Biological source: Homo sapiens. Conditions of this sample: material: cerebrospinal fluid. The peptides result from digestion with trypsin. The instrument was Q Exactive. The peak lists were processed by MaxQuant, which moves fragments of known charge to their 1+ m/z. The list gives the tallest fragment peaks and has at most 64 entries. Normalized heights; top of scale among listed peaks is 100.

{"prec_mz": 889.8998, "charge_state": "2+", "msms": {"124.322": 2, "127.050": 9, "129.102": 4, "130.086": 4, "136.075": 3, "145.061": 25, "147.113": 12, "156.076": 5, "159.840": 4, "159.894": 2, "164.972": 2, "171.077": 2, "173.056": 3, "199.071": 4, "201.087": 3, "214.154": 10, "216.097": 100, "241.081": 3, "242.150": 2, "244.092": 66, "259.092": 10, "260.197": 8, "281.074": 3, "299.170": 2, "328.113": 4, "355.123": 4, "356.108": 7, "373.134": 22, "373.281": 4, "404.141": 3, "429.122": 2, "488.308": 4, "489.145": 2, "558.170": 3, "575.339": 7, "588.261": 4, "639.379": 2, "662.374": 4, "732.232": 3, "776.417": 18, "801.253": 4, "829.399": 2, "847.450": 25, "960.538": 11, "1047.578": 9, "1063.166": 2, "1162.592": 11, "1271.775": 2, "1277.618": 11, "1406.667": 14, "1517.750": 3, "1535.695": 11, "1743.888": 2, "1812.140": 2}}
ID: [Carbamidomethyl]-DAEEDDSLANSSDLLK, probability 55%; D[Carbamidomethyl]AEEDDSLANSSDLLK, probability 35%
Taxon: Homo sapiens
Fragment annotation, taking the likeliest candidate: y1-H2O 129.102; y1-NH3 130.086; a1 145.061; y1 147.113; b1 173.056; int. AE 201.087; a2 216.097; int. EE-H2O 241.081; b2 244.092; int. EE 259.092; y2 260.197; int. LAN 299.170; b3-H2O 355.123; b3 373.134; y3 373.281; int. NSSD 404.141; y4 488.308; int. EEDD 489.145; y5 575.339; y6 662.374; b6 732.232; y7 776.417; b7-H2O 801.253; y8 847.450; y9 960.538; y10 1047.578; y11 1162.592; y12 1277.618; y13 1406.667; y14 1535.695